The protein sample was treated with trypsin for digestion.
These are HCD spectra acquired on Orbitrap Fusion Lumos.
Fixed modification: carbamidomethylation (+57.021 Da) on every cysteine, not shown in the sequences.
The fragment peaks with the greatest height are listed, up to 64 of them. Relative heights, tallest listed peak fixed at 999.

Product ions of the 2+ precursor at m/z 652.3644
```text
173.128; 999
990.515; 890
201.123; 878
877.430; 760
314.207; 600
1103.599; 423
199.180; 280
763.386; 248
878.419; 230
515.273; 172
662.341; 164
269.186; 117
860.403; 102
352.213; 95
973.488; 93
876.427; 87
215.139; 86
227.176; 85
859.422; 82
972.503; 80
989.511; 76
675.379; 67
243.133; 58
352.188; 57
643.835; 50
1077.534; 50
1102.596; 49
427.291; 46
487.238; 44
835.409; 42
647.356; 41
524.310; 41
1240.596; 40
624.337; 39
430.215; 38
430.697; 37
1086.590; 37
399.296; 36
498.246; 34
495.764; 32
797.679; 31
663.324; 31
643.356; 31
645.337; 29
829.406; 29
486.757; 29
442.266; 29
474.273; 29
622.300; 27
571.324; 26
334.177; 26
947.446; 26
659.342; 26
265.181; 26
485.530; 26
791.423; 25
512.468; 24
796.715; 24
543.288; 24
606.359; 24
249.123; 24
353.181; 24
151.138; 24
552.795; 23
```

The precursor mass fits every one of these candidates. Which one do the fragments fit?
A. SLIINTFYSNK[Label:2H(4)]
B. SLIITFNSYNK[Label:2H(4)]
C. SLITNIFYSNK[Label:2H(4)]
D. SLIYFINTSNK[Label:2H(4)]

A - SLIINTFYSNK[Label:2H(4)].

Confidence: firm, 99%
Labelled peaks:
151.138  y1
173.128  a2
199.180  int(LI-CO)
201.123  b2
227.176  int(LI)
249.123  int(TF)
265.181  y2
314.207  b3
352.213  y3
399.296  a4
427.291  b4
430.215  y7-H2O^2
442.266  int(IINT)
486.757  y8-H2O^2
495.764  y8^2
498.246  y4-NH3
515.273  y4
524.310  b5-NH3
643.356  parent-H2O^2
662.341  y5
763.386  y6
859.422  y7-H2O
860.403  y7-NH3
877.430  y7
972.503  y8-H2O
973.488  y8-NH3
990.515  y8
1086.590  y9-NH3
1103.599  y9